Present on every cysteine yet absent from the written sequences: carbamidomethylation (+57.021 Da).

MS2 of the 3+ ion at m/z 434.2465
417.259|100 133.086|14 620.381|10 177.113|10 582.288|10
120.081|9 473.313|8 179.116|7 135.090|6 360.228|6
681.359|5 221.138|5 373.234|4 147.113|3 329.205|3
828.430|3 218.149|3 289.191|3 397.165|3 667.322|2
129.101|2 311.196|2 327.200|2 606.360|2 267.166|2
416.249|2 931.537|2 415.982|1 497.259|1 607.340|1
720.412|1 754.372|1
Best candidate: GKPSPDVFLAAAK
Chance of being right: 0.99
Other contenders: none
Calculated monoisotopic mass: 1299.7187 Da
Precursor error: -0.8 ppm
Intensity explained: 33%
Bond coverage: 8 of 12
Source protein: glycerol-1-phosphatase (LOC101495817, A0A1S2YPD4)
Position in protein: 236-248
Order not shown by the fragments: G1-S4, P5-D6
Annotation: 120.08: imm(F), 129.10: y(1)-H2O, 133.09: b(3)-H2O++, 147.11: y(1), 218.15: y(2), 289.19: y(3), 360.23: y(4), 473.31: y(5), 582.29: b(6), 620.38: y(6), 681.36: b(7), 828.43: b(8), 931.54: y(9)

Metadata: Sample: Cicer arietinum. The protease used was trypsin. Data acquired on TripleTOF 6600.